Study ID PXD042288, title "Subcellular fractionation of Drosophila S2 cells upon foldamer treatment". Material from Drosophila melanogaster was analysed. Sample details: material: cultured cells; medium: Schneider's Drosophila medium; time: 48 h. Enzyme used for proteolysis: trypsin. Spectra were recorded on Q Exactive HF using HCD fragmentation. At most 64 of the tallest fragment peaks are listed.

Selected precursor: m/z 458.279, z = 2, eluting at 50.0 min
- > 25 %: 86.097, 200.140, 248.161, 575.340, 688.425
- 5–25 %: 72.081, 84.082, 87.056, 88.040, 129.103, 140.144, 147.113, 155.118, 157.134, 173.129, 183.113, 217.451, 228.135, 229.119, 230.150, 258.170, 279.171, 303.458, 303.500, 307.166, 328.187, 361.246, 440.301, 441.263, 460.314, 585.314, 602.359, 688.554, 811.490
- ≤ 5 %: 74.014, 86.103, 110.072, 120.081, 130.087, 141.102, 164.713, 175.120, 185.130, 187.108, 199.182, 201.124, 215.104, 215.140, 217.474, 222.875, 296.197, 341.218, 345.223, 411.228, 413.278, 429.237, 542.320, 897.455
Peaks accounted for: y1 at 147.113, y2 at 248.161, y3 at 361.246, y4 at 460.314, y5 at 575.340, y6 at 688.425, b2 at 228.135, b3 at 341.218, y1-H2O at 129.103, y1-NH3 at 130.087, y2-H2O at 230.150, y5-H2O++ at 279.171, a1 at 87.056, a2 at 200.140, internal DV-CO at 187.108, internal ID-CO at 201.124, internal DV at 215.104, internal IT at 215.140, internal ID at 229.119, internal IDV at 328.187, internal DVIT at 429.237, imm(V) at 72.081, imm(K-NH3) at 84.082, imm(L/I) at 86.097, imm(D) at 88.040
First choice: NLIDVITK
Match confidence: 99%
Other contenders: none
Mods: none
Molecular formula: C41H74N10O13
Calculated monoisotopic mass: 914.5437 Da
Intensity explained: 71%
Species: Drosophila melanogaster
Measured neutral mass: 914.543 Da
Residues whose order the peaks leave open: N1-L2